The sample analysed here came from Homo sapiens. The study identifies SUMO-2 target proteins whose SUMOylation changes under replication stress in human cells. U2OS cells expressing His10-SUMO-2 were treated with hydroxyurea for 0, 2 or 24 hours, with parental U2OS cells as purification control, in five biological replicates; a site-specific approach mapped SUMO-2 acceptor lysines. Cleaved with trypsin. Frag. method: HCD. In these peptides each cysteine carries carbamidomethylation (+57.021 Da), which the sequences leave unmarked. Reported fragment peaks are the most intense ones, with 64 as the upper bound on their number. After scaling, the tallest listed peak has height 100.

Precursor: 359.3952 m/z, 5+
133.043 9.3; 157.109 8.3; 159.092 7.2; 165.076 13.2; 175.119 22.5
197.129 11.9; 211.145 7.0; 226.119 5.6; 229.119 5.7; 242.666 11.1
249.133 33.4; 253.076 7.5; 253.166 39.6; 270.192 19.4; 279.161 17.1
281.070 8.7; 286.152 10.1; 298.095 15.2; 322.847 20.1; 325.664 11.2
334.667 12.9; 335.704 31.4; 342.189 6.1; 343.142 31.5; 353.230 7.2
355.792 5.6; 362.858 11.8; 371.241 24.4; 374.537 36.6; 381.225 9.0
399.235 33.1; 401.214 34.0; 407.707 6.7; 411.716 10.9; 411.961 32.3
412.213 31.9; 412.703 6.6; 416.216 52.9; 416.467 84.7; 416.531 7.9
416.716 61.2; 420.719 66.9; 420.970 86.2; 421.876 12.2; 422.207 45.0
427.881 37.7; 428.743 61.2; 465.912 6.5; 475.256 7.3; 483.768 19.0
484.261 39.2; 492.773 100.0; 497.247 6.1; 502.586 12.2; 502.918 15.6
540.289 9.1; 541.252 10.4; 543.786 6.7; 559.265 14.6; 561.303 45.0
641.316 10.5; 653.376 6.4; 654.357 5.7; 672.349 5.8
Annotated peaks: 175.12 is y1, 401.21 is y3, 279.16 is y4^2+, 335.70 is y5^2+, 428.74 is y6^2+, 492.77 is y7^2+, 561.30 is y8^2+, 374.54 is y8^3+, 641.32 is y9^2+, 427.88 is y9^3+, 270.19 is b2, 399.24 is b3, 672.35 is b5, 157.11 is y1-18, 286.15 is y2-18, 653.38 is y5-17, 483.77 is y7-18^2+, 484.26 is y7-17^2+, 253.17 is b2-17, 381.23 is b3-18, 371.24 is a3, 355.79 is parent-18^5+, 298.10 is CH internal, 559.27 is RELC internal, 133.04 is imm. C(cam), 159.09 is imm. W
Peptide candidates:
  LRELCHQWLRPER - near certain
Mods: only the fixed ones
Formula: C78H125N27O20S
Precursor error: +4.5 ppm
Bond coverage: 10 of 12
Source protein: Zinc finger protein 202 (ZNF202, O95125)
Species: Homo sapiens